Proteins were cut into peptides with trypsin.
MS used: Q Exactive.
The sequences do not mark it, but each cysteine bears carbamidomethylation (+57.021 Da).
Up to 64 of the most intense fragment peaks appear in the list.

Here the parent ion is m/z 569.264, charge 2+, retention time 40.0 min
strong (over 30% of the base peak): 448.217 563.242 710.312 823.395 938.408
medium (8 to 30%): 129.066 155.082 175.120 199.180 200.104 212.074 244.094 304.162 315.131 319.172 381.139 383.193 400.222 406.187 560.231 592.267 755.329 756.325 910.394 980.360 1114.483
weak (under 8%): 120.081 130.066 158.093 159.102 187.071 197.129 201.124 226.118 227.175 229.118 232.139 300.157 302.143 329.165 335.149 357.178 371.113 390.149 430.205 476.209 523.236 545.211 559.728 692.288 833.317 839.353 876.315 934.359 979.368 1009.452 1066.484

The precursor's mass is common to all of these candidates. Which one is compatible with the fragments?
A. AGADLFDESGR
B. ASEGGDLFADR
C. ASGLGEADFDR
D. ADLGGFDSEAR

Final answer: A, AGADLFDESGR. Matched b and y fragment ions: 13 for A, 2 for B, 2 for C and 5 for D.

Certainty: 99%
Ion assignments: 120.081 F immonium, 129.066 b2, 158.093 y1-NH3, 175.120 y1, 187.071 int. AD, 200.104 b3, 201.124 int. DL-CO, 229.118 int. DL, 232.139 y2, 244.094 int. GAD, 300.157 int. ADL, 302.143 y3-NH3, 315.131 b4, 319.172 y3, 357.178 int. GADL, 430.205 y4-H2O, 448.217 y4, 563.242 y5, 710.312 y6, 823.395 y7, 938.408 y8, 1009.452 y9, 1066.484 y10